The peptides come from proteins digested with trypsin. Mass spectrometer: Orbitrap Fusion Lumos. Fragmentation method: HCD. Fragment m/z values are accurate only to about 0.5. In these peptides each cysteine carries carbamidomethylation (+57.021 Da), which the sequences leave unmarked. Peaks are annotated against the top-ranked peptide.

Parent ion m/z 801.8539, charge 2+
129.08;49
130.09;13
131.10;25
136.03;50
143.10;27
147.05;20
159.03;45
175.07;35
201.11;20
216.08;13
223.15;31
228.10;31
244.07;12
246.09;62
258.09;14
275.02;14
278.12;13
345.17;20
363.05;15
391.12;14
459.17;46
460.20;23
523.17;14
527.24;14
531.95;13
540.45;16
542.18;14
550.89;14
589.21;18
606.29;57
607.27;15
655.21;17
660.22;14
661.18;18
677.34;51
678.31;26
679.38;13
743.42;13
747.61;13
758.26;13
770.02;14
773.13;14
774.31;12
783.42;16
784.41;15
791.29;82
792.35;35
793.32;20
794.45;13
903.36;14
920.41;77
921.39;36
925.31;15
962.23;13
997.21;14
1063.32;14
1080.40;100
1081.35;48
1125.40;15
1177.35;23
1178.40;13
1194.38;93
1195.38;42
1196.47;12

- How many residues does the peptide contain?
  14 amino acid residues.

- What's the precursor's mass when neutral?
  1601.693 Da; that is (m/z − 1.00728) times 2.

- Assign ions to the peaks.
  {"y1+ +R": 175.07, "y3+ +VA": 345.17, "y4+ +N": 459.17, "y5+ +F": 606.29, "y6+ +A": 677.34, "y7+ +N": 791.29, "y8+ +E": 920.41, "y9+ +C": 1080.40, "y10+ +N": 1194.38, "y13++ +ASY": 758.26, "b2+ +SA": 159.03, "b5+ +SYN": 523.17, "b9+": 997.21, "y8-NH3+": 903.36, "b4-H2O+": 391.12, "a2+": 131.10, "a6+": 655.21, "y2-H2O+ or b3-H2O+": 228.10, "y2+ or b3+": 246.09, "imm. Y": 136.03, "y5+ isotope": 607.27, "y6+ isotope": 678.31, "y7+ isotope": 792.35, "y8+ isotope": 921.39, "y9+ isotope": 1081.35, "y10+ isotope": 1195.38}

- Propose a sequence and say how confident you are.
  SASYNCENAFNVAR (0.99)